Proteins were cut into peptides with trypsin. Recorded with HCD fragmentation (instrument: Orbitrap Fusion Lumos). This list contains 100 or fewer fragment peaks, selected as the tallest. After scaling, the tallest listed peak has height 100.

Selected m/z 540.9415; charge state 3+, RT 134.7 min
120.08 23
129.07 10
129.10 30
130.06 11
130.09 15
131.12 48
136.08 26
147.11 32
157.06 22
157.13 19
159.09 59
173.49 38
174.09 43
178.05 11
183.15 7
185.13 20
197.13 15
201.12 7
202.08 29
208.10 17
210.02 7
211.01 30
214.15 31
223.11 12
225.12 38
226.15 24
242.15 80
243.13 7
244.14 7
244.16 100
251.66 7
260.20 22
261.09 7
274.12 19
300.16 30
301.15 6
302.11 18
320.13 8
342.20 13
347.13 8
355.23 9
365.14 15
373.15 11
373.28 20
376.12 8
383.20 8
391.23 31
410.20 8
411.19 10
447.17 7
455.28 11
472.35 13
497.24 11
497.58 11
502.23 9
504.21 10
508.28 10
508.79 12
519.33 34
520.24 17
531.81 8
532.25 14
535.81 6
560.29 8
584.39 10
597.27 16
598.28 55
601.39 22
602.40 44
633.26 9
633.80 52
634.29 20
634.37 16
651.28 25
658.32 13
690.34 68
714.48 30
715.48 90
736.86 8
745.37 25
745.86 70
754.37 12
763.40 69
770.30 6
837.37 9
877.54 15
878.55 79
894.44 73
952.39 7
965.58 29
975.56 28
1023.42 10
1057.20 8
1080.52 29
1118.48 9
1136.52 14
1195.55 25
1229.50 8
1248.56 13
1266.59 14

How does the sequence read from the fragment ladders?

The 3+ precursor at m/z 540.9415 corresponds to a neutral mass of 1619.803 Da.

In the y series, reading runs from the C-terminus and begins at water plus a proton (19.018):
y1 147.11: +128.09 = K
y2 244.16: +97.05 = P
y3 391.23: +147.07 = F
y4 519.33: +128.10 = K
y6 763.40: +244.07 = a gap consistent with D + E, or M(+15.99) + P
y7 894.44: +131.04 = M
y8 1080.52: +186.08 = W
y9 1195.55: +115.03 = D
y10 1266.59: +71.04 = A
Spacing between the final y ion and MH+: 354.22 = unidentified residues

b series, N-terminal residue first, counted from a proton (1.007):
b2 242.15: +241.14 = a gap consistent with L/I + Q
b3 355.23: +113.08 = L/I

Partial sequence: (241.14 Da)LADWM(244.07 Da)KFPK. Mass does not tell L from I, so L stands for either.

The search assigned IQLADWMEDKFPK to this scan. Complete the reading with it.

241.14: IQ, 241.143 by calculation
244.07: ED, 244.070 by calculation
The peptide's calculated mass is 1619.802 Da.

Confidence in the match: 99%
Ions assigned:
ion	m/z
y2	244.16
b2	242.15
y7	894.44
y12-NH3²⁺	745.86
y6	763.40
y11²⁺	690.34
immonium W	159.09
y9²⁺	598.28
y10²⁺	633.80
b2-NH3	225.12
y4	519.33
y1	147.11
y3	391.23
a2	214.15
int LAD	300.16
y1-H2O	129.10
y8	1080.52
y9	1195.55
y2-H2O	226.15
immonium F	120.08
int LA	185.13
int DW-CO	274.12
int LA-CO	157.13
int DW	302.11
int EDKF	520.24
y1-NH3	130.09
y10	1266.59
y8-NH3²⁺	532.25
y12²⁺	754.37
int ADW	373.15
int MEDK	504.21
b3	355.23
int MED	376.12
int WME	447.17
int ME	261.09
y4-NH3²⁺	251.66
Likely co-fragmented peptide: NSYLEVLLK (2+, m/z 539.81): b2 202.08, y2 260.20, b3 365.14, y3 373.28, y4 472.35, y5 601.39, y6 714.48, y7 877.54